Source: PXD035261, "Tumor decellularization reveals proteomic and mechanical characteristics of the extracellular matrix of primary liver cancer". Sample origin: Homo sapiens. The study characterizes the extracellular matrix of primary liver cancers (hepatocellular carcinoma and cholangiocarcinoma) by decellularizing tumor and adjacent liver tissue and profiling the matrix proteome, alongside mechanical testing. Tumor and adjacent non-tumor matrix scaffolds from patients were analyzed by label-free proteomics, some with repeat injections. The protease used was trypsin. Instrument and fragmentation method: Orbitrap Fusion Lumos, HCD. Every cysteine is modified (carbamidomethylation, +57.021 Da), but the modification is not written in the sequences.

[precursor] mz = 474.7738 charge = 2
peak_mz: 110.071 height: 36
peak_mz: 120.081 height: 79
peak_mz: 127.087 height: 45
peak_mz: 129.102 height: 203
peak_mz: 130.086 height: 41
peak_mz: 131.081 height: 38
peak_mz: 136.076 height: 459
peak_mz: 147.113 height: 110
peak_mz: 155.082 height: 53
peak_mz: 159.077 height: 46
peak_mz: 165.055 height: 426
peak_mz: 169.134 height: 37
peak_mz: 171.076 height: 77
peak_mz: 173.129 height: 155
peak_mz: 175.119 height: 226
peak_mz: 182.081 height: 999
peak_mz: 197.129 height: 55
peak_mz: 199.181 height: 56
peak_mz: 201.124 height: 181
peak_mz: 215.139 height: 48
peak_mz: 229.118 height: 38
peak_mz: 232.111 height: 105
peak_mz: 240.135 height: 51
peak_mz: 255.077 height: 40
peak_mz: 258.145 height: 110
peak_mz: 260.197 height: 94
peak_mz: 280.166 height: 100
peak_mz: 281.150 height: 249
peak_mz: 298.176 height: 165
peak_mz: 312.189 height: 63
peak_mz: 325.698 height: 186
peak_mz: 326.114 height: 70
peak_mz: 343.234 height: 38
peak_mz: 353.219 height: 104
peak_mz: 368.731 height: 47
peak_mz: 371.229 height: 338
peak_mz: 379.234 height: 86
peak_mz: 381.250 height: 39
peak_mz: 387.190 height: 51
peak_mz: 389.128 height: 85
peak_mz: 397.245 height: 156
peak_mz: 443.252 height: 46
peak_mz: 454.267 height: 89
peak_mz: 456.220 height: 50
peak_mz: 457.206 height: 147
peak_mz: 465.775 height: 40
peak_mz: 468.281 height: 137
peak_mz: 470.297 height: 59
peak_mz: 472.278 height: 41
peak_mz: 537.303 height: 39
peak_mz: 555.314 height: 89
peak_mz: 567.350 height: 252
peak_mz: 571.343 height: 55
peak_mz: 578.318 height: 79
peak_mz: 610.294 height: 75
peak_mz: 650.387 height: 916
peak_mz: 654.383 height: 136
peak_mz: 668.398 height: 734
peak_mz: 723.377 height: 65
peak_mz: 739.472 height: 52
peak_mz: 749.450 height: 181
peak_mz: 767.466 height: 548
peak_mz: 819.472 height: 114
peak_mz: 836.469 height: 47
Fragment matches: y1 at 182.081, b7-H2O at 650.387, b7 at 668.398, b8 at 767.466, immonium Y at 136.076, y2 at 281.150, internal VT at 201.124, b8-H2O at 749.450, internal VT-CO at 173.129, b3 at 258.145, internal PV at 197.129, b6 at 571.343, a8 at 739.472, b3-H2O at 240.135, internal TL at 215.139, b2 at 159.077, a2 at 131.081, internal PV-CO at 169.134
Leading candidate: ASVVTLPVY
Chance of being right: 95%
Modified residues: none
Chemical formula: C45H73N9O13
Monoisotopic mass: 947.5328 Da
Precursor mass error: +0.3 ppm
Matched intensity: 51%
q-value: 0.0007
Protein: Cytoplasmic dynein 1 heavy chain 1 (DYNC1H1, Q14204)
Protein positions: 4602-4610
Species: Homo sapiens